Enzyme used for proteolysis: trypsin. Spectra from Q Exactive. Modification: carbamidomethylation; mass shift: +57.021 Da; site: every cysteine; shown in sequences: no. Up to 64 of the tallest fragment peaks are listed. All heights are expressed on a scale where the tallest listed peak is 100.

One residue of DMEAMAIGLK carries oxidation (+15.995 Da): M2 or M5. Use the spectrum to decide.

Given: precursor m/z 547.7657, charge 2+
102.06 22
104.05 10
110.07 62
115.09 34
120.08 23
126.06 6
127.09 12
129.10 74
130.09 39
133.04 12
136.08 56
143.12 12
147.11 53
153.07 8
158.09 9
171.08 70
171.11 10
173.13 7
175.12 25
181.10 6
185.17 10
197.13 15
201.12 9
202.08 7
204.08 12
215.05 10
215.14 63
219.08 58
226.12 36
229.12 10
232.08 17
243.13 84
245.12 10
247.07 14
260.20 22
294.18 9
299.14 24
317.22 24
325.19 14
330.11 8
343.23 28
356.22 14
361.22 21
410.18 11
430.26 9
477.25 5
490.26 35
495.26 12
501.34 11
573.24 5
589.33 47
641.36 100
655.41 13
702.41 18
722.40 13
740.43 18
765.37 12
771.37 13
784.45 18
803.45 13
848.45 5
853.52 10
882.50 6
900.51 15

The observation of b_2 at 247.07 and y_8 at 848.45 is consistent with M5 and inconsistent with M2. The modification lies on M5, hence DMEAM(ox)AIGLK.

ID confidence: very strong
Annotation: 102.06 (imm(E)), 104.05 (imm(M)), 129.10 (y_1-H2O), 130.09 (y_1-NH3), 147.11 (y_1), 219.08 (a_2), 247.07 (b_2), 260.20 (y_2), 317.22 (y_3), 501.34 (y_5), 655.41 (y_7-CH4SO), 784.45 (y_8-CH4SO), 848.45 (y_8)
Apparently also in the isolation window: IELVPNSPVK, charge 2, m/z 548.33; its peaks: 243.13 (b_2), 343.23 (y_3), 356.22 (b_3), 430.26 (y_4), 641.36 (y_6), 740.43 (y_7), 853.52 (y_8)